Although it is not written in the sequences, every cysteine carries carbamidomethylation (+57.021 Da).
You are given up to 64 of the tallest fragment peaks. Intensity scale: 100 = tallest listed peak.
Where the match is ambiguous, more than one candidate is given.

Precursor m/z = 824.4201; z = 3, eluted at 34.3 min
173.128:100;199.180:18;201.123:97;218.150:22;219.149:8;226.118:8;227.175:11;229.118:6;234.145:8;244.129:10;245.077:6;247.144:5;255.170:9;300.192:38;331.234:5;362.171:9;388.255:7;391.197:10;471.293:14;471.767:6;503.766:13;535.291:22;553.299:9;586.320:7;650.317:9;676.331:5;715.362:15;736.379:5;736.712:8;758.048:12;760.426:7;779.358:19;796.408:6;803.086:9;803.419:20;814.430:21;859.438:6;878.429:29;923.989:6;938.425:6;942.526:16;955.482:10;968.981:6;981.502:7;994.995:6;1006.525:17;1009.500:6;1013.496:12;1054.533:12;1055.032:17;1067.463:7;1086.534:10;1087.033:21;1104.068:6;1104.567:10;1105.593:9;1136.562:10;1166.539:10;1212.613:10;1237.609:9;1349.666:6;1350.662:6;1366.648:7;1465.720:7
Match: SLVFDKW[Trp->Kynurenin]ELDEVKVEDM[Oxidation]GLAK (85%)
Mass error: +3.4 ppm
Matched intensity: 80%
Backbone bonds with an ion: 15 of 20
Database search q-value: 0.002
Source protein: Small ribosomal subunit protein uS7 (rps7, O27130)
Taxon: Methanothermobacter thermautotrophicus
Precursor neutral mass: 2470.238 Da
Residues whose order the peaks leave open: S1-L2, F4-D5, K6-E8, A20-K21
Ion assignments: 173.128 -> a2; 201.123 -> b2; 300.192 -> b3; 878.429 -> y8; 535.291 -> y5; 218.150 -> y2; 1087.033 -> y18(2+) M+1; 814.430 -> y8-64; 803.419 -> parent-64(3+) M+1; 779.358 -> y7; 1006.525 -> y9; 1055.032 -> y18-64(2+) M+1; 942.526 -> y9-64; 715.362 -> y7-64; 471.293 -> y5-64; 503.766 -> y9(2+); 1054.533 -> y18-64(2+); 1104.567 -> b9-18; 391.197 -> int(FDK); 955.482 -> y16(2+); 244.129 -> int(DK); 1086.534 -> y18(2+); 1237.609 -> b10; 553.299 -> y10(2+); 362.171 -> int(VFD); 650.317 -> y6; 1105.593 -> y10; 803.086 -> parent-64(3+); 219.149 -> int(VF-28); 1366.648 -> b11; 586.320 -> y6-64; 388.255 -> y4; 981.502 -> a8; 1465.720 -> b12; 1009.500 -> b8; 245.077 -> int(DE); 1350.662 -> y12 M+1; 229.118 -> int(LD); 1349.666 -> y12; 471.767 -> y9-64(2+); 968.981 -> b16(2+); 247.144 -> int(VF); 331.234 -> y3

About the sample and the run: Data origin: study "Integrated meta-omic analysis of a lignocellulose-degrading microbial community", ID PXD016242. Experimental condition: organism: SEM1b microbial consortium (Ruminiclostridium thermocellum, Coprothermobacter proteolyticus, Methanothermobacter thermautotrophicus and others); material: cells from culture; medium: spruce cellulose medium; time: 13 h. The protease used was trypsin. Precursors were fragmented using HCD; instrument: Q Exactive.